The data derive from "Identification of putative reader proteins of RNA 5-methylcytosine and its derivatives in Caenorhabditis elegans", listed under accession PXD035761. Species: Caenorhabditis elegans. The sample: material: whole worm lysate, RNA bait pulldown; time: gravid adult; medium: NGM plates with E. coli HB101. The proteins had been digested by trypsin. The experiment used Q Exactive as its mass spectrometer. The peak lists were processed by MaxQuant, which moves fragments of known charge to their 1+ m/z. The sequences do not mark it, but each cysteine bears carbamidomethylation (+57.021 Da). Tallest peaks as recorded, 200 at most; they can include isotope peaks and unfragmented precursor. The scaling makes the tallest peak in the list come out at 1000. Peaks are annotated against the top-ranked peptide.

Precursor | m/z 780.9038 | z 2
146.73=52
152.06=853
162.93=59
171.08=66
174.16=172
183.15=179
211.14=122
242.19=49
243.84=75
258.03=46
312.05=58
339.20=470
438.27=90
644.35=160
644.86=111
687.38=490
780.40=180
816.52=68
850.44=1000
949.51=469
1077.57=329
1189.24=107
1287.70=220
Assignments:
int(PL-CO)	183.15
int(PL)	211.14
int(PLQ)	339.20
int(PLQV)	438.27
y12²⁺	644.35
y7	687.38
y8	850.44
y9	949.51
y10	1077.57
y12	1287.70
Proposed sequence: DGTPLQVYGSGTPLR
Chance of being right: 0.90
Mods: none; Calculated mass: 1559.7944 Da; Precursor error: -0.8 ppm; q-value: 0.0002; From protein: GDP-L-fucose synthase (ger-1, G5EER4); Location: 195-209; Neutral mass: 1559.793 Da; Order not fixed by the main ion series: D1-T3, P4-L5, G9-R15